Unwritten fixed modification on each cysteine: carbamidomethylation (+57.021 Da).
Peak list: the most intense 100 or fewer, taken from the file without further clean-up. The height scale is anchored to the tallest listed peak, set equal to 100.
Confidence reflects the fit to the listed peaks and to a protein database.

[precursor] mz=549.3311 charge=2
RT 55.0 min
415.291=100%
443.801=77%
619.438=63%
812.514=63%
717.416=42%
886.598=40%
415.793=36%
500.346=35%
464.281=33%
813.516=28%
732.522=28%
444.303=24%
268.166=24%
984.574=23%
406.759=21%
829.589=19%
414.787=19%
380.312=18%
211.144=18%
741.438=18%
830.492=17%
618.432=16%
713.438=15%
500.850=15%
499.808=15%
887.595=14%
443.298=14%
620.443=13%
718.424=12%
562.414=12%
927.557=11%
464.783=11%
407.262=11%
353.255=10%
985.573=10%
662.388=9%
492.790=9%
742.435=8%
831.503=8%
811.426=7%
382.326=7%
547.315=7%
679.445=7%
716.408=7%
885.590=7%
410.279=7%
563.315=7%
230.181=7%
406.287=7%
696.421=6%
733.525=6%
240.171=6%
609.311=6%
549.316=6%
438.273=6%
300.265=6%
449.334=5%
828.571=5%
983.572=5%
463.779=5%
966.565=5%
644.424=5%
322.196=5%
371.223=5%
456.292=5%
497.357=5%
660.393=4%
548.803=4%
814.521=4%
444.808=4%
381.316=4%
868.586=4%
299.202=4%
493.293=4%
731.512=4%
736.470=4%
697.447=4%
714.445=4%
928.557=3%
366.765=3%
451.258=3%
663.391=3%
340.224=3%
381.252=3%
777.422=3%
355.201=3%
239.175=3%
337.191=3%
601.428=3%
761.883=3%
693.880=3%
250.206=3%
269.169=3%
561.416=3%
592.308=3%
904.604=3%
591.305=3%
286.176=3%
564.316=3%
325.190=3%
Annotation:
* 380.312 = y3 +PK(+4.03)K(+4.03)
* 547.315 = y4 +S(+79.97)
* 660.393 = y5 +L
* 717.416 = y6 +G
* 830.492 = y7 +L
* 927.557 = y8 +P
* 464.281 = y8++
* 984.574 = y9 +G
* 492.790 = y9++
* 268.166 = b3 +IGP
* 381.252 = b4 +L
* 438.273 = b5 +G
* 449.334 = y4-H3PO4
* 562.414 = y5-H3PO4
* 619.438 = y6-H3PO4
* 732.522 = y7-H3PO4
* 366.765 = y7-H3PO4++
* 415.291 = y8-H3PO4++
* 886.598 = y9-H3PO4
* 966.565 = y9-H2O
* 443.801 = y9-H3PO4++
* 240.171 = a3
* 353.255 = a4
* 410.279 = a5
* 500.346 = parent-H3PO4++
* 211.144 = int PL
* 230.181 = int PK(+4.03)
* 325.190 = int GPLG
* 269.169 = b3 iso1
* 381.316 = y3 iso1
* 415.793 = y8-H3PO4++ iso1
* 444.303 = y9-H3PO4++ iso1
* 444.808 = y9-H3PO4++ iso2
* 464.783 = y8++ iso1
* 493.293 = y9++ iso1
* 500.850 = parent-H3PO4++ iso1
* 620.443 = y6-H3PO4 iso1
* 718.424 = y6 iso1
* 733.525 = y7-H3PO4 iso1
* 831.503 = y7 iso1
* 887.595 = y9-H3PO4 iso1
* 928.557 = y8 iso1
* 985.573 = y9 iso1
Match: IGPLGLS(+79.97)PK(+4.03)K(+4.03) - confident
PTMs: phosphorylation on S7, a SILAC label on K9 and a SILAC label on K10 | Molecular formula: C47H77[2H]8N12O15P | Calculated mass: 1096.6497 Da | Bond coverage: 7 of 9 | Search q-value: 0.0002 | Protein match: Large ribosomal subunit protein uL11 (RPL12, P30050) | Location: 32-41 | Protein's organism: Homo sapiens

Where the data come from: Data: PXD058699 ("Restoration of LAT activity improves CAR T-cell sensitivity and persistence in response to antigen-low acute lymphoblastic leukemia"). The sample was obtained from Homo sapiens. Recorded for this sample: strain: Jurkat (CD22BBz CAR clone) co-incubated with NALM6; material: cells; time: 15 min co-incubation; extract: phosphopeptides (TiO2 and Fe-NTA enrichment); fraction: high pH fraction 5. Digestion was done with trypsin. Tandem mass spectra were obtained on Q Exactive HF-X by means of HCD fragmentation.